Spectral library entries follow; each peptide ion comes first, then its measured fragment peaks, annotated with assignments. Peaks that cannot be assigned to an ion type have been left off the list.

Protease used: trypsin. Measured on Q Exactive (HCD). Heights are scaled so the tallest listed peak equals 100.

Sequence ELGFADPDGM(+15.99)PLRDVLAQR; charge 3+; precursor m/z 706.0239
[175.119, 8] = y1+
[177.102, 17] = GF-CO internal
[185.165, 7] = VL-CO internal
[205.097, 8] = GF internal
[213.160, 7] = VL internal
[215.139, 42] = a2+
[225.123, 17] = b2-H2O+
[243.134, 10] = b2+
[276.134, 4] = GFA internal
[300.155, 7] = b3+
[303.177, 5] = y2+
[334.139, 4] = FAD internal
[391.161, 5] = GFAD internal
[429.213, 13] = b4-H2O+
[500.249, 4] = b5-H2O+
[534.323, 5] = y9++
[604.349, 15] = y11-CH4SO++
[636.348, 25] = y11++
[693.864, 3] = y12++
[710.389, 65] = y13-CH4SO++
[733.879, 4] = y13-NH3++
[742.388, 100] = y13++
[767.903, 14] = y14-CH4SO++
[799.903, 27] = y14++
[803.421, 21] = y15-CH4SO++
[835.418, 31] = y15++
[876.953, 4] = y16-CH4SO++
[905.466, 25] = y17-CH4SO++
[908.954, 6] = y16++
[937.466, 30] = y17++
Confidence in the match: 0.99

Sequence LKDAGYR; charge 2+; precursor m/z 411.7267
[84.081, 50] = K-NH3 immonium
[86.097, 100] = L/I immonium
[88.040, 14] = D immonium
[112.087, 10] = R-NH3 immonium
[136.076, 13] = Y immonium
[158.093, 13] = y1-NH3+
[175.119, 57] = y1+
[242.186, 8] = b2+
[346.671, 16] = y6-NH3++
[355.185, 40] = y6++
[395.202, 7] = y3+
[466.239, 31] = y4+
[581.268, 82] = y5+
Confidence in the match: 0.99